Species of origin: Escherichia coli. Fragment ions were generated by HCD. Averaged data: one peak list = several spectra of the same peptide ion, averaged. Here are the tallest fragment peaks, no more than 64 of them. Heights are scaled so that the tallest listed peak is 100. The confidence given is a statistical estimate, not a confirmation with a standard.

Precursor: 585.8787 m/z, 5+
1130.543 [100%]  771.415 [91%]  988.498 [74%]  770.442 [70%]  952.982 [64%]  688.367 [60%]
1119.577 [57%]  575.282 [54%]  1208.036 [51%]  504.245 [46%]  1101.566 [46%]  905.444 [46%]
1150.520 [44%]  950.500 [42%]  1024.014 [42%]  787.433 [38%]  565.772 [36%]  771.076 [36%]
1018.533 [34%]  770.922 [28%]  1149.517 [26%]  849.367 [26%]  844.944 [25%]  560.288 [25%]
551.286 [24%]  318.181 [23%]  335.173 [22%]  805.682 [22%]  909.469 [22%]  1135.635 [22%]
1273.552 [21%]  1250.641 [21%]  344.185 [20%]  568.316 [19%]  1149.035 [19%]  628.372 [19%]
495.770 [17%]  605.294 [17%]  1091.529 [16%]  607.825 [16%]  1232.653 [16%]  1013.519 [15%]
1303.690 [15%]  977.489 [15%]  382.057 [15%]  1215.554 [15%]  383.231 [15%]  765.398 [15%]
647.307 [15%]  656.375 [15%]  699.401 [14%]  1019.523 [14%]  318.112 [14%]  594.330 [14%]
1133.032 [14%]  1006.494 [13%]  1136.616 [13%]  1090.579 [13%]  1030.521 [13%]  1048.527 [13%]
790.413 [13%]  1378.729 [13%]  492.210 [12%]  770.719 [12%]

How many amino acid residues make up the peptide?
Peptide length = 27 residues.

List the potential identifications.
  DITLAM(+15.99)DCAASEFYKDGKYVLAGEGNK, firm, 99%

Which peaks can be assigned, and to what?
| m/z | ion |
|---|---|
| 318.181 | y3 |
| 504.245 | y5 |
| 568.316 | y11^2 |
| 575.282 | y6 |
| 688.367 | y7 |
| 771.415 | y14^2 |
| 787.433 | y8 |
| 844.944 | y15^2 |
| 909.469 | y16^2 |
| 950.500 | y9 |
| 952.982 | y17^2 |
| 988.498 | y18^2 |
| 1024.014 | y19^2 |
| 1133.032 | y21^2 |
| 1135.635 | y11 |
| 1232.653 | y12-18 |
| 1250.641 | y12 |
| 1378.729 | y13 |